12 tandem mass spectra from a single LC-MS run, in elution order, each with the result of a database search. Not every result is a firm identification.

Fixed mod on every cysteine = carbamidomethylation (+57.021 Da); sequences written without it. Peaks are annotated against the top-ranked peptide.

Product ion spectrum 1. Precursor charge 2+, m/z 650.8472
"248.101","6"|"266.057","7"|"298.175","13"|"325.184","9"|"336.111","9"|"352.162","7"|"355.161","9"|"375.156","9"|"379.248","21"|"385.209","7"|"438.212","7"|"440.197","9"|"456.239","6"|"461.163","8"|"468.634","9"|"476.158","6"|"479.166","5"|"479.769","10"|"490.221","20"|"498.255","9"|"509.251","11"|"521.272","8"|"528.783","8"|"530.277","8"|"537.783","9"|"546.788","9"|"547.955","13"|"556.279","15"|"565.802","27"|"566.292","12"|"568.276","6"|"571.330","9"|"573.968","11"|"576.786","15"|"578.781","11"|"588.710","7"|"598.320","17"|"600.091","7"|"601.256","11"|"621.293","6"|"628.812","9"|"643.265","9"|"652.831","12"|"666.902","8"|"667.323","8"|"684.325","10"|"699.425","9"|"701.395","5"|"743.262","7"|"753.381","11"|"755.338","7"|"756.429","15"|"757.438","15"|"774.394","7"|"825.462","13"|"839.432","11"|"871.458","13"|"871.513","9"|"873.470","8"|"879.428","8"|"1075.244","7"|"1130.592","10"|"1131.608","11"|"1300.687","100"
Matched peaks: no ion series assigned
Proposed peptide: unknown

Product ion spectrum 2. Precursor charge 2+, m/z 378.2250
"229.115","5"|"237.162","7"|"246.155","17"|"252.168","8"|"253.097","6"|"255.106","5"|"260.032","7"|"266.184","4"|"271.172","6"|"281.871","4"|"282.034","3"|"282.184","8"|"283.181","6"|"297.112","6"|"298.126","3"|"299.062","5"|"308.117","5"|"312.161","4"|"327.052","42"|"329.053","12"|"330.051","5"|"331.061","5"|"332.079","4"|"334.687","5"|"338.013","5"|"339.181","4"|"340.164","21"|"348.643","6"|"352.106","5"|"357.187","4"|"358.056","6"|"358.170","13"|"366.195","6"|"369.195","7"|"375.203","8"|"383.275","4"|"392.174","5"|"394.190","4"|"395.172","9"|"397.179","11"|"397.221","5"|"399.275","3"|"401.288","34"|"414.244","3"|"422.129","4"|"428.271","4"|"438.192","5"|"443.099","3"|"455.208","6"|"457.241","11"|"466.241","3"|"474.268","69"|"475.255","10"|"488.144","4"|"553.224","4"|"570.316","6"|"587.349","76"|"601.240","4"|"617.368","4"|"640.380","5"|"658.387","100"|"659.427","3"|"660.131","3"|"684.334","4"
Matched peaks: no ion series assigned
Proposed peptide: unidentified

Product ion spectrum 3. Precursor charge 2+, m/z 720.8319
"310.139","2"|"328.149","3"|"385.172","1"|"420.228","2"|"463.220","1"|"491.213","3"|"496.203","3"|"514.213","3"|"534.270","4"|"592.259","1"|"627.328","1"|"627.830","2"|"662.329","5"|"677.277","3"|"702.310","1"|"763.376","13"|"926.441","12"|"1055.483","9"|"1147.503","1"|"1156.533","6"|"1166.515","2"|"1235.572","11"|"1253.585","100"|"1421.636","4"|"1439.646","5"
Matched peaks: no ion series assigned
Proposed peptide: unassigned
Several fragments fit a peptide of similar m/z: GEPTEYTQNCIK [z=2] - 385.172 -> b4, 420.228 -> y3, 514.213 -> b5, 534.270 -> y4, 662.329 -> y5, 677.277 -> b6, 763.376 -> y6, 926.441 -> y7, 1055.483 -> y8, 1156.533 -> y9, 1253.585 -> y10

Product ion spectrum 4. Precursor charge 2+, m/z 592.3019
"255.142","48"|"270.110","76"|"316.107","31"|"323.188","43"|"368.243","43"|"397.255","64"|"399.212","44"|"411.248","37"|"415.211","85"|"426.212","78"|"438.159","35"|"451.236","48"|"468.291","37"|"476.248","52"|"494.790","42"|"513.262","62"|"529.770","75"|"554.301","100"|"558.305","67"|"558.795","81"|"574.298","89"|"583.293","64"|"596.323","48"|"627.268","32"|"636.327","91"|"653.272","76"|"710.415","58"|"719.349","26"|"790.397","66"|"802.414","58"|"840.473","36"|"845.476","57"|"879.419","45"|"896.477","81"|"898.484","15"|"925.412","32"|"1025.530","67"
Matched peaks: no ion series assigned
Proposed peptide: unknown

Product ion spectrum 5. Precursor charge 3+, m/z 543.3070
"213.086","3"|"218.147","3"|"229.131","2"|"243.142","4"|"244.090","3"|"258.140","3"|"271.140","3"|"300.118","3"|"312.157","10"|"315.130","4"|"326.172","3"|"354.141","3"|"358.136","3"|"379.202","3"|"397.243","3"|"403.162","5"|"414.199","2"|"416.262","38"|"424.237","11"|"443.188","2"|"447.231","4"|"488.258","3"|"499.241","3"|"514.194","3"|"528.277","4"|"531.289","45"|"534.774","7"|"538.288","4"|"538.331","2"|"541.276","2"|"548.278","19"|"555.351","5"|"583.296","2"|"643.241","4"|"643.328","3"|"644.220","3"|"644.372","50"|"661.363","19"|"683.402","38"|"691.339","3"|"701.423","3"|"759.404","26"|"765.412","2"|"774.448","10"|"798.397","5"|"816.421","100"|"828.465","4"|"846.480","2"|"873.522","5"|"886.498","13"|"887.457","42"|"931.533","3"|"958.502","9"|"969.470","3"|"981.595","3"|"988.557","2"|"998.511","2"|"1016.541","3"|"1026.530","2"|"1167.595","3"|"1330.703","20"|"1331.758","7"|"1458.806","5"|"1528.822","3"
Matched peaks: no ion series assigned
Proposed peptide: no peptide assigned
Several fragments fit a peptide of similar m/z: AGAAGDLDGLAR [z=2] - 271.140 -> b4, 416.262 -> y4, 443.188 -> b6, 531.289 -> y5, 644.372 -> y6, 759.404 -> y7, 816.421 -> y8, 887.457 -> y9, 958.502 -> y10

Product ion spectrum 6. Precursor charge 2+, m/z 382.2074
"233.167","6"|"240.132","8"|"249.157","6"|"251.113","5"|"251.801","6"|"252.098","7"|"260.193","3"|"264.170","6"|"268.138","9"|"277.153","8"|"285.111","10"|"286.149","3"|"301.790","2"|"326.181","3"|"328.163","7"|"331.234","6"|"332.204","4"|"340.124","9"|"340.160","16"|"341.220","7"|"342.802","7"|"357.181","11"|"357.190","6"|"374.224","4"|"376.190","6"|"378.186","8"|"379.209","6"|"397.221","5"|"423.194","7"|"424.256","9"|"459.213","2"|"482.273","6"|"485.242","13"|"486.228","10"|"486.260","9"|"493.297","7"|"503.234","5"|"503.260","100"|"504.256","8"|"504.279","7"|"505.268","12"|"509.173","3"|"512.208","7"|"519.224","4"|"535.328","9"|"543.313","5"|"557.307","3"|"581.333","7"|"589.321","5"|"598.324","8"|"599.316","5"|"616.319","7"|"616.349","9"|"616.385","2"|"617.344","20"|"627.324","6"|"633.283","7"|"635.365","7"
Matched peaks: no ion series assigned
Proposed peptide: none found

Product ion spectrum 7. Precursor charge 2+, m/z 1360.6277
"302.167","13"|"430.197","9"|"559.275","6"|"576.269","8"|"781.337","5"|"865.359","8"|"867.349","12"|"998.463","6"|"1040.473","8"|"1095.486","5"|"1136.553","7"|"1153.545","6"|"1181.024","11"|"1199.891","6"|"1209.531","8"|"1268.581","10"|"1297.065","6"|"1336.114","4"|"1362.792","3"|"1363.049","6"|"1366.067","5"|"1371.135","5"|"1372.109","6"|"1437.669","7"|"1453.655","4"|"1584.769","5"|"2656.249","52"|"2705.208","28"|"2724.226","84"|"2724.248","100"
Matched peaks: no ion series assigned
Proposed peptide: no peptide assigned

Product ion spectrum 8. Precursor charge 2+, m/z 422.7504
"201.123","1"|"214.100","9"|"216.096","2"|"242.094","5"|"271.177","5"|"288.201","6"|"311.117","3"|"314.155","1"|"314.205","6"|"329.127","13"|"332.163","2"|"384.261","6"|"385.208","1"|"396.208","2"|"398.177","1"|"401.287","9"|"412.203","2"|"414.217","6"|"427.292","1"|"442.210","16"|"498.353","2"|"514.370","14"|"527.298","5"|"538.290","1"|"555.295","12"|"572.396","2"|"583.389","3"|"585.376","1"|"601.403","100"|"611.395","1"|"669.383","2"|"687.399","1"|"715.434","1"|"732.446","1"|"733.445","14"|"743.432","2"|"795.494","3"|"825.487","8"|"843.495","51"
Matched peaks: no ion series assigned
Proposed peptide: unidentified

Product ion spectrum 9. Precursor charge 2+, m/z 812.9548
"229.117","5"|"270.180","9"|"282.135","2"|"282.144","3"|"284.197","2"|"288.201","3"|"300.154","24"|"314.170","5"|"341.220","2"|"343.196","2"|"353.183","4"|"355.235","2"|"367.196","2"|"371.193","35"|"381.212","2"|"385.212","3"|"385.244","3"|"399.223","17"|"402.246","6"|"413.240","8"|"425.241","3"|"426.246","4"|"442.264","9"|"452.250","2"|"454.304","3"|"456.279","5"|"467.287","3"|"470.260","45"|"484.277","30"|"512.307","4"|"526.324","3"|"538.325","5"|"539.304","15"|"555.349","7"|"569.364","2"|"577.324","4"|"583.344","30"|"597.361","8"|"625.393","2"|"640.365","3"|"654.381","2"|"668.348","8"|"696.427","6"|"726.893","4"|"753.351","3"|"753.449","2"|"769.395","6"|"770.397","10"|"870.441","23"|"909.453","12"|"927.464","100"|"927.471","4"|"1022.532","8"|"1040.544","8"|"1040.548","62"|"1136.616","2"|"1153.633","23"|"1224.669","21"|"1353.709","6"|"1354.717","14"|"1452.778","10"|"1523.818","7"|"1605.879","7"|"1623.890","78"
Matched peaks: no ion series assigned
Proposed peptide: no peptide assigned
Several fragments fit a peptide of similar m/z: VAVEAILGTTEHNIR [z=2] - 270.180 -> b3, 288.201 -> y2, 399.223 -> b4, 402.246 -> y3, 470.260 -> b5, 539.304 -> y4, 583.344 -> b6, 668.348 -> y5, 696.427 -> b7, 753.449 -> b8, 769.395 -> y6, 870.441 -> y7, 927.464 -> y8, 1040.548 -> y9, 1153.633 -> y10, 1224.669 -> y11, 1353.709 -> y12, 1452.778 -> y13, 1523.818 -> y14

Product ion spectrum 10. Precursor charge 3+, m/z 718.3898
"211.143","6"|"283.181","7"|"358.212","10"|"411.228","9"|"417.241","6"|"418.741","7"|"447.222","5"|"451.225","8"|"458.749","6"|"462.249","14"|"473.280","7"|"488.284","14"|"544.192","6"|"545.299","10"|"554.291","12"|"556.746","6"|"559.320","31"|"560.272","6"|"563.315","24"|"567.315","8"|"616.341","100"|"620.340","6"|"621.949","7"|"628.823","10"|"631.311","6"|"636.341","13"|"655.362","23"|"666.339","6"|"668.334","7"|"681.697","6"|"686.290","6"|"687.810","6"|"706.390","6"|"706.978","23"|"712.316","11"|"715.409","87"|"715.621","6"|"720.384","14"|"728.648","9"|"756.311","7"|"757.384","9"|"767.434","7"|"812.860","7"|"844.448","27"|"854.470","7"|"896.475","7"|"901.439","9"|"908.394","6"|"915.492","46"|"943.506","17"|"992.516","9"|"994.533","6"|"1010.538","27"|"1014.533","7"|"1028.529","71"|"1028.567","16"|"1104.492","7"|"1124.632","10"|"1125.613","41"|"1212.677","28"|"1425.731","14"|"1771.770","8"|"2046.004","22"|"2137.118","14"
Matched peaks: no ion series assigned
Proposed peptide: none found

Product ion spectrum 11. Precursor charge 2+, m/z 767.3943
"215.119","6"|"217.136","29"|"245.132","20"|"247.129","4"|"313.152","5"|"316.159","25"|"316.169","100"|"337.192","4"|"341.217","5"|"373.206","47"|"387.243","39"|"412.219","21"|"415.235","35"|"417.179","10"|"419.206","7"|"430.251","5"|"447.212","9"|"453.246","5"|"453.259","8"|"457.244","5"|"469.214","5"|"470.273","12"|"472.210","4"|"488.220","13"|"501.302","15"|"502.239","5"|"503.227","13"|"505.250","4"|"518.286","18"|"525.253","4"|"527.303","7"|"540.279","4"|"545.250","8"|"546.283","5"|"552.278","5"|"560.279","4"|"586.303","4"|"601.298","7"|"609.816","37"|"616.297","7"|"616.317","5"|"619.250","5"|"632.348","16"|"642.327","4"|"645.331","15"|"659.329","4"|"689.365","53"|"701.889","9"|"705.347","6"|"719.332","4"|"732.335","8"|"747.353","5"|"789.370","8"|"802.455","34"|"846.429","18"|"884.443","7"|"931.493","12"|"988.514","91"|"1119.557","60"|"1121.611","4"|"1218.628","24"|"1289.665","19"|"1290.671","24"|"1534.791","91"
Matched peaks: no ion series assigned
Proposed peptide: no confident match

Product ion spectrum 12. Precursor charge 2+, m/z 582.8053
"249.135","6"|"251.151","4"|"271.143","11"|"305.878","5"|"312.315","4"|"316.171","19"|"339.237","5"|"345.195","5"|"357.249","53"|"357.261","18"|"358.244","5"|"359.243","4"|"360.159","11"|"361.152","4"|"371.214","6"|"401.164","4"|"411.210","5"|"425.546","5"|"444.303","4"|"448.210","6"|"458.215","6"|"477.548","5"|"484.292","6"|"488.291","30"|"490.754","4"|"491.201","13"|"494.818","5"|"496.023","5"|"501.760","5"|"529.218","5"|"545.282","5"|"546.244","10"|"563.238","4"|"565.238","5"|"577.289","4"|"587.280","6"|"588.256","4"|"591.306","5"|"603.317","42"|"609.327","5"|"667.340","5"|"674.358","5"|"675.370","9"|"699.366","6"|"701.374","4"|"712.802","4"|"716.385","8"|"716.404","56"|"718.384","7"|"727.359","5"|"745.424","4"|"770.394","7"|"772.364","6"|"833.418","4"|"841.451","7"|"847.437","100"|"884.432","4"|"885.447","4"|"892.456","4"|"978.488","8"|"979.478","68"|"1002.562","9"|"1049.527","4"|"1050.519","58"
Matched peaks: no ion series assigned
Proposed peptide: unknown
Several fragments fit a peptide of similar m/z: IAMMLDMPLK [z=2] - 316.171 -> b3, 357.249 -> y3, 488.291 -> y4, 603.317 -> y5, 716.404 -> y6, 847.437 -> y7, 978.488 -> y8

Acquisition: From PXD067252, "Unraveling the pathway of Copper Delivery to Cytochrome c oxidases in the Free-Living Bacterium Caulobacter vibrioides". The biological material was derived from Caulobacter vibrioides NA1000. The peptides come from proteins digested with trypsin. Instrument used: timsTOF Pro.